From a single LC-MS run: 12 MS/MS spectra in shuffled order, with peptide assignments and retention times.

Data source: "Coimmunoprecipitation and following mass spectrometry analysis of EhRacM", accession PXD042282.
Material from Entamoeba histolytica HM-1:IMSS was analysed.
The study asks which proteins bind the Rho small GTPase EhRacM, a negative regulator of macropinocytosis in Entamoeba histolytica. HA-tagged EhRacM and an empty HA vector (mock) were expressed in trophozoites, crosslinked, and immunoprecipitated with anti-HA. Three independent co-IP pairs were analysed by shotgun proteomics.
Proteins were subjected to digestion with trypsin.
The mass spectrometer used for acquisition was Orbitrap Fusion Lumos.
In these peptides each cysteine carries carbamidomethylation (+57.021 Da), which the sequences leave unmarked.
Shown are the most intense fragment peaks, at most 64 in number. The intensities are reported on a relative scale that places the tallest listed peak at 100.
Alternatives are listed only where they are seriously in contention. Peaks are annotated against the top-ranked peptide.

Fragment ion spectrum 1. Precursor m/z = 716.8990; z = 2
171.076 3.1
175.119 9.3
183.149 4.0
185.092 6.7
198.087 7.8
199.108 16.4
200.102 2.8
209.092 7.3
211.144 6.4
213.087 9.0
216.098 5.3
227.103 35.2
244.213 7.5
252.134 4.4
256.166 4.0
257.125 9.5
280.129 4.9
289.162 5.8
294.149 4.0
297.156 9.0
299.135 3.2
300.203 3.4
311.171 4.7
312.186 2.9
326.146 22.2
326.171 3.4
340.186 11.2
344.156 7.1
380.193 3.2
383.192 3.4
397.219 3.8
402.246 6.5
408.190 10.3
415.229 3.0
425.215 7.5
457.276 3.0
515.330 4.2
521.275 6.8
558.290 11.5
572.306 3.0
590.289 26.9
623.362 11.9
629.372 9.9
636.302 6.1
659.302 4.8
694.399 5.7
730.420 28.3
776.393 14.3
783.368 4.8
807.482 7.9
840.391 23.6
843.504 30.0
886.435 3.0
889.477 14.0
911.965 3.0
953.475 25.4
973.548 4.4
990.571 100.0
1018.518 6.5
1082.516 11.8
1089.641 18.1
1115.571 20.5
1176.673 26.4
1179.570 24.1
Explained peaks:
175.119,y1
289.162,y2
402.246,y3
515.330,y4
629.372,y5
730.420,y6
843.504,y7
990.571,y8
1089.641,y9
1176.673,y10
257.125,b3
344.156,b4
590.289,b6
973.548,y8-NH3
326.146,b4-H2O
425.215,b5-H2O
198.087,int(QS-H2O)
200.102,int(AQ)
216.098,int(QS)
Sequences that fit:
#1 GAQSVFLTNIINR: confident
Recorded at 71.5 min

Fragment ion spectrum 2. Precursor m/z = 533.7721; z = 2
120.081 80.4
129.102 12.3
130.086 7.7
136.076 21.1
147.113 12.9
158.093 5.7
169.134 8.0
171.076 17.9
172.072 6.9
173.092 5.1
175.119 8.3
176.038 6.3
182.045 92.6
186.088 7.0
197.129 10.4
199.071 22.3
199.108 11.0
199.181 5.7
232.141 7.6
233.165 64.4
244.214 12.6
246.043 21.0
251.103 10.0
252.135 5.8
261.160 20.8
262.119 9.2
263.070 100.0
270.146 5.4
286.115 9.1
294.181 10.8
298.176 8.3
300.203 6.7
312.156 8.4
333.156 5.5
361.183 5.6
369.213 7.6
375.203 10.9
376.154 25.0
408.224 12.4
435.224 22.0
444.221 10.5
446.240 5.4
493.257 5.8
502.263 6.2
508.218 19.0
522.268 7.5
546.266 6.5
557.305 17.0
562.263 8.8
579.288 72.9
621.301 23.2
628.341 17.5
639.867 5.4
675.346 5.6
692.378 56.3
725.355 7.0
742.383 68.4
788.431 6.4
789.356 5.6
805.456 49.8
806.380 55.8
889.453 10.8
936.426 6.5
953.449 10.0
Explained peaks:
175.119,y1
232.141,y2
361.183,y3
508.218,y4
621.301,y5
806.380,y7
953.449,y8
261.160,b2
375.203,b3
446.240,b4
158.093,y1-NH3
444.221,y4-CH4SO
557.305,y5-CH4SO
628.341,y6-CH4SO
742.383,y7-CH4SO
789.356,y7-NH3
889.453,y8-CH4SO
936.426,y8-NH3
233.165,a2
333.156,int(FNA)
120.081,F immonium
Sequences that fit:
#1 LFNAIM[Oxidation]EGR: confident
Likely interfering peptide: DM[Oxidation]LIGNNFK (2+), giving y1 147.113, b2 263.070, y2 294.181, b3 376.154, y3 408.224, y4 522.268, y5 579.288, y7 805.456
Recorded at 49.2 min

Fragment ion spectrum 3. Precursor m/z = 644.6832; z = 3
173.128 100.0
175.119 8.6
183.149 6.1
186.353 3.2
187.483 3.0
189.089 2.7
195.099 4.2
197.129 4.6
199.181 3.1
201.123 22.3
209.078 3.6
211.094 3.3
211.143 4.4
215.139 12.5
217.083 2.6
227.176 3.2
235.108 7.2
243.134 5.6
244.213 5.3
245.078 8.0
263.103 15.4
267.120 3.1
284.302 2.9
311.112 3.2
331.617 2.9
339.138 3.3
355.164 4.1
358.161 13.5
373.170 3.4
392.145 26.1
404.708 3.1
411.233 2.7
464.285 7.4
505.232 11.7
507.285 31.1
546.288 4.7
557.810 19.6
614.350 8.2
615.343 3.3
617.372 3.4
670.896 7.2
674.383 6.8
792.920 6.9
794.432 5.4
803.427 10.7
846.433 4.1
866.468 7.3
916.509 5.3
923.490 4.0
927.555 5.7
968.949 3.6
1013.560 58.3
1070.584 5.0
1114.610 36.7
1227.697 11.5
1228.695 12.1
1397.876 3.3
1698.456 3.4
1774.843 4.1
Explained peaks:
175.119,y1
546.288,y4
674.383,y5
803.427,y6
916.509,y7
1013.560,y8
507.285,y8^2
1114.610,y9
557.810,y9^2
1227.697,y10
614.350,y10^2
670.896,y11^2
866.468,y14^2
201.123,b2
173.128,a2
183.149,int(PI-CO)
197.129,int(IT-H2O)
199.181,int(LI-CO)
211.143,int(PI)
215.139,int(IT)
217.083,int(DE-CO)
227.176,int(LI)
235.108,int(FD-CO)
243.134,int(EL)
245.078,int(DE)
263.103,int(FD)
358.161,int(DEL)
392.145,int(FDE)
505.232,int(IFDE)
1228.695,y10 13C
Sequences that fit:
#1 SIFDELITPIEKEIER: confident
Recorded at 88.8 min

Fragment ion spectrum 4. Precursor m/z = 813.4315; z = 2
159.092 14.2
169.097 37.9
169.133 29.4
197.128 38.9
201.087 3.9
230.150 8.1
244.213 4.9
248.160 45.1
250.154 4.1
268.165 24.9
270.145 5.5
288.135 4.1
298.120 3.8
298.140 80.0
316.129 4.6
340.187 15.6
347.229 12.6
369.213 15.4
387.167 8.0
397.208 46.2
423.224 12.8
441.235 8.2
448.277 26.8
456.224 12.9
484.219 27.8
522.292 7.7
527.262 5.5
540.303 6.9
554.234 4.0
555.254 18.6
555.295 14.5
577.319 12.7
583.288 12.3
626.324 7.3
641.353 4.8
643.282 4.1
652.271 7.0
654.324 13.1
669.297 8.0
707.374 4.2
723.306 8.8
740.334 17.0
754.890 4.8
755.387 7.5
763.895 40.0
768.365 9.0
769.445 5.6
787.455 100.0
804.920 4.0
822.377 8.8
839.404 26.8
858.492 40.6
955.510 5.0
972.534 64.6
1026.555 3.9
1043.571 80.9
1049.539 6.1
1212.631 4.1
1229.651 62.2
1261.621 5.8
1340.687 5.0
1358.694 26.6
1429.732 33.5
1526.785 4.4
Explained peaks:
248.160,y2
347.229,y3
448.277,y4
577.319,y5
787.455,y7
858.492,y8
972.534,y9
1043.571,y10
522.292,y10^2
1229.651,y11
1358.694,y12
1429.732,y13
1526.785,y14
763.895,y14^2
197.128,b2
268.165,b3
397.208,b4
583.288,b5
654.324,b6
768.365,b7
839.404,b8
1049.539,b10
230.150,y2-H2O
769.445,y7-H2O
955.510,y9-NH3
1026.555,y10-NH3
1212.631,y11-NH3
1340.687,y12-H2O
754.890,y14-H2O^2
755.387,y14-NH3^2
250.154,b3-H2O
822.377,b8-NH3
1261.621,b12-H2O
169.133,a2
369.213,a4
555.295,a5
804.920,precursor-NH3^2
169.097,int(PA)
201.087,int(AE)
288.135,int(EW-CO)
298.120,int(EW-H2O)
298.140,int(PAE)
316.129,int(EW)
340.187,int(PLE)
387.167,int(AEW)
441.235,int(PLET)
484.219,int(PAEW)
540.303,int(PLETV)
555.254,int(PAEWA)
641.353,int(PLETVT)
669.297,int(PAEWAN)
159.092,W immonium
Sequences that fit:
#1 VPAEWANAPLETVTK: confident
Recorded at 64.7 min

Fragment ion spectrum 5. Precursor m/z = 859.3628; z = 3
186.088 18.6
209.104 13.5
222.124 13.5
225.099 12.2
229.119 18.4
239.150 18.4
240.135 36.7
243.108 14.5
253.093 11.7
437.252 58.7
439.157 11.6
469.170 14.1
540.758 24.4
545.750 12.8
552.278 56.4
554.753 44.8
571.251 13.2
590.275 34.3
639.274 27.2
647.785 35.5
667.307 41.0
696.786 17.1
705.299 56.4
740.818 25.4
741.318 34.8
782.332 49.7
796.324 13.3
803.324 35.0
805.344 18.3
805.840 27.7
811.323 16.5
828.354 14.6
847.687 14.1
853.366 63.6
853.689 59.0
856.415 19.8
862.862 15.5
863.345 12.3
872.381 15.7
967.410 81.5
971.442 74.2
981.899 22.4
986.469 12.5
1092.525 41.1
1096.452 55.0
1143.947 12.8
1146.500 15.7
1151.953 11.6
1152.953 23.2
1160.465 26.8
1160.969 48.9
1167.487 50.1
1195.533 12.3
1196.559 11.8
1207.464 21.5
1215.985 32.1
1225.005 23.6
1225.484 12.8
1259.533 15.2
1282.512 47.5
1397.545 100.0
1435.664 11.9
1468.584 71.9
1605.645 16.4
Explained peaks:
437.252,y3
552.278,y4
667.307,y5
782.332,y6
853.366,y7
967.410,y8
1096.452,y9
1167.487,y10
1282.512,y11
1397.545,y12
1468.584,y13
1605.645,y14
803.324,y14^2
981.899,y17^2
1160.465,y20^2
856.415,b7
971.442,b8
554.753,b9^2
590.275,b10^2
647.785,b11^2
705.299,b12^2
740.818,b13^2
805.344,b14^2
1151.953,b20^2
1215.985,y21-NH3^2
239.150,b2-H2O
240.135,b2-NH3
545.750,b9-H2O^2
639.274,b11-NH3^2
696.786,b12-NH3^2
853.689,precursor-NH3^3
186.088,int(NA)
209.104,int(HA)
225.099,int(DH-CO)
243.108,int(QN)
253.093,int(DH)
439.157,int(DHAD)
741.318,b13^2 13C
805.840,b14^2 13C
1160.969,y20^2 13C
Sequences that fit:
#1 KQNNELEDHADDAENADDDYVR: confident
Recorded at 41.9 min

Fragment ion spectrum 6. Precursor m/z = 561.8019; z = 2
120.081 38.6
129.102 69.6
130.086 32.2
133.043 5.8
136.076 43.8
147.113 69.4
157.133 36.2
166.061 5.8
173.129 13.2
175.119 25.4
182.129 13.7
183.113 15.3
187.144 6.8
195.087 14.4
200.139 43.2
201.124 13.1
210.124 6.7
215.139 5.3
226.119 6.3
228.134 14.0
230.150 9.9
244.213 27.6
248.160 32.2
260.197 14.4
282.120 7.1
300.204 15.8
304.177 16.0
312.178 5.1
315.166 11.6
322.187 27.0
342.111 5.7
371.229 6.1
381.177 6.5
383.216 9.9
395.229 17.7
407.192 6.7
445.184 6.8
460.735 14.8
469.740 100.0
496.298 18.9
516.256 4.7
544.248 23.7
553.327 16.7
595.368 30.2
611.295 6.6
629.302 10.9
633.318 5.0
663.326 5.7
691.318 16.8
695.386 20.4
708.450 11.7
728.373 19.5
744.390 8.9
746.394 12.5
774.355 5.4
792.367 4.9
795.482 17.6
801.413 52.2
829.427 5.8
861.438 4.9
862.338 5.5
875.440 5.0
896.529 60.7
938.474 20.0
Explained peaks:
147.113,y1
248.160,y2
395.229,y3
744.390,y6
801.413,y7
938.474,y8
469.740,y8^2
322.187,b3
629.302,b6
728.373,b7
875.440,b8
129.102,y1-H2O
130.086,y1-NH3
230.150,y2-H2O
460.735,y8-H2O^2
304.177,b3-H2O
611.295,b6-H2O
157.133,a2
195.087,int(HG)
282.120,int(HGS)
407.192,int(GSYV)
445.184,int(HGSY)
120.081,F immonium
136.076,Y immonium
Sequences that fit:
#1 AIHGSYVFTK: confident
Recorded at 39.8 min

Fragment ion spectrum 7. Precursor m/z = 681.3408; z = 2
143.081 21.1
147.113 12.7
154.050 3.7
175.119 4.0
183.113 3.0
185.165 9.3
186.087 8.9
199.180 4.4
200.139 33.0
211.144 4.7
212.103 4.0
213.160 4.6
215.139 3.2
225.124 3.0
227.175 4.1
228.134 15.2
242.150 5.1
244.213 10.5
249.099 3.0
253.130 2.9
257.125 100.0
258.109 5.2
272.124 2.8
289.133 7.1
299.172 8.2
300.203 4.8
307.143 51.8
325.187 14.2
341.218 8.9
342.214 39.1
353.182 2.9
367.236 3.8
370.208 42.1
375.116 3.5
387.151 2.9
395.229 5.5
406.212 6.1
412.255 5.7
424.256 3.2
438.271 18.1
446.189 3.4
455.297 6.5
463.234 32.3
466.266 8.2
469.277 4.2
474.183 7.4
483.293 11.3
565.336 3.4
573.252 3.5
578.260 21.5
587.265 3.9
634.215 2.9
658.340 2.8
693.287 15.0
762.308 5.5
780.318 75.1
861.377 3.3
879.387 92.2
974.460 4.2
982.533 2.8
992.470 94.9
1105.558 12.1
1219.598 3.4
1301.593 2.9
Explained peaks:
147.113,y1
307.143,y2
406.212,y3
463.234,y4
578.260,y5
693.287,y6
780.318,y7
879.387,y8
992.470,y9
1105.558,y10
1219.598,y11
143.081,b2
257.125,b3
370.208,b4
483.293,b5
289.133,y2-H2O
762.308,y7-H2O
861.377,y8-H2O
974.460,y9-H2O
353.182,b4-NH3
466.266,b5-NH3
565.336,b6-NH3
342.214,a4
455.297,a5
185.165,int(LV-CO)
186.087,int(AN)
199.180,int(IL-CO)
200.139,int(NI-CO)
213.160,int(LV)
227.175,int(IL)
228.134,int(NI)
272.124,int(DGV)
299.172,int(ANI)
341.218,int(NIL)
375.116,int(SDDG)
387.151,int(DDGV)
412.255,int(ANIL)
Sequences that fit:
#1 AANILVSDDGVCK: confident
Recorded at 48.5 min

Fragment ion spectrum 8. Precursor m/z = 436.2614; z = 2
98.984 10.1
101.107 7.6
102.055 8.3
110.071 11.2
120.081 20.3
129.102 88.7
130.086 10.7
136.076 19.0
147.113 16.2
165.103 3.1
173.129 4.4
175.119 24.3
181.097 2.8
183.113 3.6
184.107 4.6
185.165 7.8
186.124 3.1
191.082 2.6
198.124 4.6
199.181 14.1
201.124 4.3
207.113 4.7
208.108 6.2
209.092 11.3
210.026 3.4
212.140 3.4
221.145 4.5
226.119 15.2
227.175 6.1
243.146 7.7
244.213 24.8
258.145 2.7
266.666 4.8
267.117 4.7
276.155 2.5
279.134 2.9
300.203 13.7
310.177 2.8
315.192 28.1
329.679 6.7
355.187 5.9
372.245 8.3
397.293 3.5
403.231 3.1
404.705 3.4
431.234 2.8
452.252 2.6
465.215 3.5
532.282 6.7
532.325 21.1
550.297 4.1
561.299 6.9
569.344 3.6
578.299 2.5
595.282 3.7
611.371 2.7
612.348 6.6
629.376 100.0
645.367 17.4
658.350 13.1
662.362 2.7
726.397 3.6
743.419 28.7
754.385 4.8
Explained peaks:
175.119,y1
532.325,y4
266.666,y4^2
629.376,y5
315.192,y5^2
743.419,y6
243.146,b2
612.348,y5-NH3
726.397,y6-NH3
226.119,b2-NH3
101.107,a1
120.081,F immonium
Sequences that fit:
#1 KNPPFLR: probable
Recorded at 36.3 min

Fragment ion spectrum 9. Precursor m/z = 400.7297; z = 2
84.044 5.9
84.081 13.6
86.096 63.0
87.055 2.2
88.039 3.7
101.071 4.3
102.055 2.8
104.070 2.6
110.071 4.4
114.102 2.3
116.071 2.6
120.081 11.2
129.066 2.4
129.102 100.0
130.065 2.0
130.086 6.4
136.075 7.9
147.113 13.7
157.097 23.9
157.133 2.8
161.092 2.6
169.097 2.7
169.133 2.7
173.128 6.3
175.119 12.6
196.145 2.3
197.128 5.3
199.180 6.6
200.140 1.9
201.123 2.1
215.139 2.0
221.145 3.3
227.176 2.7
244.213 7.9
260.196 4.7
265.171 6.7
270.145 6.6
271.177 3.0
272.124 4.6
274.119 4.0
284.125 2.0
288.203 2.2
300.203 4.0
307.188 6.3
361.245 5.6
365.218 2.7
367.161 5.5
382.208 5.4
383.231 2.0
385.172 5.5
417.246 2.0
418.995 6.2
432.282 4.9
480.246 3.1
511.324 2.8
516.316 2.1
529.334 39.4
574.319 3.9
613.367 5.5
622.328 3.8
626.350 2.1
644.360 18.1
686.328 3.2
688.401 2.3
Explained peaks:
147.113,y1
260.196,y2
361.245,y3
432.282,y4
529.334,y5
265.171,y5^2
644.360,y6
157.097,b2
272.124,b3
130.086,y1-NH3
511.324,y5-H2O
626.350,y6-H2O
129.102,a2
169.097,int(PA)
197.128,int(TL-H2O)
215.139,int(TL)
270.145,int(PAT)
284.125,int(DPA)
383.231,int(PATL)
385.172,int(DPAT)
84.081,K-NH3 immonium
86.096,L/I immonium
88.039,D immonium
Sequences that fit:
#1 GVDPATLK: confident
Recorded at 33.9 min

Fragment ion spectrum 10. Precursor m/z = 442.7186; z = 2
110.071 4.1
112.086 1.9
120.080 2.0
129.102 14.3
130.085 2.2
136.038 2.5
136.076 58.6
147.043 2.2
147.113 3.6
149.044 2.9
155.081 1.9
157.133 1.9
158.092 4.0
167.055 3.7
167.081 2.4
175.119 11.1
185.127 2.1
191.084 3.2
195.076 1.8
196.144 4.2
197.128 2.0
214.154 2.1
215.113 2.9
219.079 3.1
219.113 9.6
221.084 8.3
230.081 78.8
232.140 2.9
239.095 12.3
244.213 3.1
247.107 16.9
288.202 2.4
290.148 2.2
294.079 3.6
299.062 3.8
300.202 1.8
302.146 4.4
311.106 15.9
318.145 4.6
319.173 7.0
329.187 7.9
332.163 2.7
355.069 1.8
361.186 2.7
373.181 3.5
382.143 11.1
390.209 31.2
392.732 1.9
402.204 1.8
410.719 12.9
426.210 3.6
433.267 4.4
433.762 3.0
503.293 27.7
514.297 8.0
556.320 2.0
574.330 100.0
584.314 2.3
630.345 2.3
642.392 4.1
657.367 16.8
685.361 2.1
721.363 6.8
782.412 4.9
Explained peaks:
175.119,y1
232.140,y2
319.173,y3
390.209,y4
503.293,y5
574.330,y6
721.363,y7
361.186,y7^2
311.106,b2
382.143,b3
158.092,y1-NH3
215.113,y2-NH3
302.146,y3-NH3
373.181,y4-NH3
556.320,y6-H2O
657.367,y7-CH4SO
329.187,y7-CH4SO^2
247.107,b2-CH4SO
318.145,b3-CH4SO
410.719,precursor-CH4SO^2
157.133,int(AI-CO)
185.127,int(AI)
191.084,int(M[Oxidation]A-CO)
219.079,int(M[Oxidation]A)
332.163,int(M[Oxidation]AI)
112.086,R-NH3 immonium
136.076,Y immonium
Sequences that fit:
#1 YM[Oxidation]AIASGR: confident
Recorded at 26.9 min

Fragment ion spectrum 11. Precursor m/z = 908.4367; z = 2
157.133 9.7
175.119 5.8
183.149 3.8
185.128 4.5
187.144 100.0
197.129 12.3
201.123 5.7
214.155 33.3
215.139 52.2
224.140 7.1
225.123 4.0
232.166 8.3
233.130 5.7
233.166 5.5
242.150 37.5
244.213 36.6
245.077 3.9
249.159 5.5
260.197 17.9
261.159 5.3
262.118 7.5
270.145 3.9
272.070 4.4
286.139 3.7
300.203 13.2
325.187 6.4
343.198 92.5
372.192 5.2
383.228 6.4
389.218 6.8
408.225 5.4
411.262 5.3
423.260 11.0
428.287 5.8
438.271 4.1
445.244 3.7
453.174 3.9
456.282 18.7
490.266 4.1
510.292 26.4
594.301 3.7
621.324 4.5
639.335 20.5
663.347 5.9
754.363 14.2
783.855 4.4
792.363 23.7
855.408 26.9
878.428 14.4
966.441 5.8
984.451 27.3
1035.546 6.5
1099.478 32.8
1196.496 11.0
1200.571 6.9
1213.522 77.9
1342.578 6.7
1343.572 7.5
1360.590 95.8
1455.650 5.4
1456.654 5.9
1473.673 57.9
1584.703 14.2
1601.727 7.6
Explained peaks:
260.197,y2
423.260,y3
510.292,y4
639.335,y5
754.363,y6
855.408,y7
984.451,y8
1099.478,y9
1213.522,y10
1360.590,y11
1473.673,y12
1601.727,y13
215.139,b2
343.198,b3
456.282,b4
621.324,y5-H2O
966.441,y8-H2O
1196.496,y10-NH3
1342.578,y11-H2O
1343.572,y11-NH3
1456.654,y12-NH3
1584.703,y13-NH3
792.363,y13-H2O^2
197.129,b2-H2O
325.187,b3-H2O
438.271,b4-H2O
187.144,a2
428.287,a4
214.155,int(LQ-CO)
233.166,int(LF-CO)
242.150,int(LQ)
245.077,int(DE)
261.159,int(LF)
262.118,int(FN)
389.218,int(QLF)
Sequences that fit:
#1 TLQLFNDETDESYLK: confident
Recorded at 70.2 min

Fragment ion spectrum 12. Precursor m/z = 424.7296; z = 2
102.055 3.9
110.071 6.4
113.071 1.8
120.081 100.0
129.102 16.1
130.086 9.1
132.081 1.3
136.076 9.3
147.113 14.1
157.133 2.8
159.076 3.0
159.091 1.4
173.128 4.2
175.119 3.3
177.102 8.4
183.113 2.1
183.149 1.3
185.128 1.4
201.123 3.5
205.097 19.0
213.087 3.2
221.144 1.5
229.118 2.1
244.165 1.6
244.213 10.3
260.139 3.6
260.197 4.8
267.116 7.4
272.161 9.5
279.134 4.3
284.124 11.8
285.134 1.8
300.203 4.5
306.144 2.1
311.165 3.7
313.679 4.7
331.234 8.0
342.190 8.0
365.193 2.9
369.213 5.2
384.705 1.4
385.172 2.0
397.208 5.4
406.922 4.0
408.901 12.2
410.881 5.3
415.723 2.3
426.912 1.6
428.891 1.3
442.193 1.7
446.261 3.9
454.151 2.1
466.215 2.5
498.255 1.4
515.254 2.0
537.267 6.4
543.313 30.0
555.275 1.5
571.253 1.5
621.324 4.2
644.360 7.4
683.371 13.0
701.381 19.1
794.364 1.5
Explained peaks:
147.113,y1
260.197,y2
331.234,y3
446.261,y4
543.313,y5
272.161,y5^2
644.360,y6
701.381,y7
205.097,b2
306.144,b3
129.102,y1-H2O
130.086,y1-NH3
313.679,y6-H2O^2
683.371,y7-H2O
342.190,y7-H2O^2
571.253,b6-H2O
177.102,a2
415.723,precursor-H2O^2
157.133,int(AL-CO)
159.076,int(GT)
185.128,int(AL)
213.087,int(PD)
284.124,int(PDA)
385.172,int(TPDA)
397.208,int(PDAL)
120.081,F immonium
Sequences that fit:
#1 FGTPDALK: confident
Recorded at 42.4 min